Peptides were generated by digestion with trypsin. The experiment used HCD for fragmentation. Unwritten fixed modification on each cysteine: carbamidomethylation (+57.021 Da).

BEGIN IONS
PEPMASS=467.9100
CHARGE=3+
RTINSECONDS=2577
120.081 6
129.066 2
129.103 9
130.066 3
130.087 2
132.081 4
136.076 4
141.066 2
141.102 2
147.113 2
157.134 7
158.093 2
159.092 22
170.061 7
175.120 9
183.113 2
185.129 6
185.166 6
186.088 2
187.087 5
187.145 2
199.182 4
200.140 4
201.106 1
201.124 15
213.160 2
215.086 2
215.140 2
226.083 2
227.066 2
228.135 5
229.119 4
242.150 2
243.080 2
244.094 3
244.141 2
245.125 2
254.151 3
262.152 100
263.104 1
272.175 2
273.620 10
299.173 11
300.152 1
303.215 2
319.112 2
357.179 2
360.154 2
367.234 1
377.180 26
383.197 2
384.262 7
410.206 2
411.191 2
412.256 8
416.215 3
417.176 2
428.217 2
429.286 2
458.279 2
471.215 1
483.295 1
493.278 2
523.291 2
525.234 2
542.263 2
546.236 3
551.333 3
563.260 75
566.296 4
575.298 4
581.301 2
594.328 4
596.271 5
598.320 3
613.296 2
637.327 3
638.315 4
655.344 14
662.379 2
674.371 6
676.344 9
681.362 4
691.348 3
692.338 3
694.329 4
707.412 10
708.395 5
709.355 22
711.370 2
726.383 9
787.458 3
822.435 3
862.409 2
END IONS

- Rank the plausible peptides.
  IANIQDAIWN(deam)SR - 0.99

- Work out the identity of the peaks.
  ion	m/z
a2	157.134
y1-NH3	158.093
imm W	159.092
y1	175.120
b2	185.129
int(AN)	186.088
int(NI-CO)	200.140
int(NI)	228.135
int(IQ)	242.150
int(QD)	244.094
y2-H2O	244.141
y2-NH3	245.125
y2	262.152
y4-NH3^2	273.620
b3	299.173
int(IQD)	357.179
y3-NH3	360.154
y3	377.180
a4	384.262
b4	412.256
int(IQDA)	428.217
b5-NH3	523.291
y4-NH3	546.236
y4	563.260
b6-H2O	637.327
b6-NH3	638.315
b6	655.344
y5	676.344
b7-NH3	709.355
b7	726.383
b8-NH3	822.435
y7	862.409

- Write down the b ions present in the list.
  b2, b3, b4, b6 and b7.

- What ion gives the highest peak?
  Peak at m/z 262.152, assigned y2: the last 2 residues (SR), charge 1+.

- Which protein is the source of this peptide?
  Toll-like receptor 5 (TLR5, O60602), residues 741 to 752.

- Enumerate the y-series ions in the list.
  y1, y2, y3, y4, y5 and y7.